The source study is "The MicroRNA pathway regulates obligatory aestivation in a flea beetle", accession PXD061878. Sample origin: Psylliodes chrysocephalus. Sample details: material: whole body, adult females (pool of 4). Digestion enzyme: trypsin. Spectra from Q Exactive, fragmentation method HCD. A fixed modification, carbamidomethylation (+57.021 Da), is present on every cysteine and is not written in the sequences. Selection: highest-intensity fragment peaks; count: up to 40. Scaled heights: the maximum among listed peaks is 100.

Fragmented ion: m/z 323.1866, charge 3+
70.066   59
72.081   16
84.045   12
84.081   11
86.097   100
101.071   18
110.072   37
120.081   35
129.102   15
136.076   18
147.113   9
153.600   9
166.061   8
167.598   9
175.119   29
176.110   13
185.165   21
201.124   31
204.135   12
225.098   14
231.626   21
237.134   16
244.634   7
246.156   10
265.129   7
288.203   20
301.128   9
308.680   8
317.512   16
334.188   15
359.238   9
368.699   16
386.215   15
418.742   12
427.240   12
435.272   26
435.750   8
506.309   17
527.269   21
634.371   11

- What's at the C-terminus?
  R (arginine).

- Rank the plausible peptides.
  PVHQAFLR
Match confidence: highly likely, 90%
Next best: nothing close

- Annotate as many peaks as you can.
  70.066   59 imm. P
72.081   16 imm. V
84.045   12 imm. Q-NH3
84.081   11 unassigned
86.097   100 imm. L/I
101.071   18 imm. Q
110.072   37 imm. H
120.081   35 imm. F
129.102   15 unassigned
136.076   18 unassigned
147.113   9 unassigned
153.600   9 unassigned
166.061   8 unassigned
167.598   9 b(3)²⁺
175.119   29 y(1)
176.110   13 unassigned
185.165   21 unassigned
201.124   31 unassigned
204.135   12 unassigned
225.098   14 unassigned
231.626   21 b(4)²⁺
237.134   16 int(VH)
244.634   7 unassigned
246.156   10 unassigned
265.129   7 unassigned
288.203   20 y(2)
301.128   9 unassigned
308.680   8 unassigned
317.512   16 precursor-NH3³⁺
334.188   15 b(3)
359.238   9 unassigned
368.699   16 unassigned
386.215   15 y(6)²⁺
418.742   12 unassigned
427.240   12 y(7)-NH3²⁺
435.272   26 y(3)
435.750   8 y(7)²⁺
506.309   17 y(4)
527.269   21 unassigned
634.371   11 y(5)

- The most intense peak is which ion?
  At m/z 86.097: imm. L/I, corresponding to the immonium ion of leucine or isoleucine.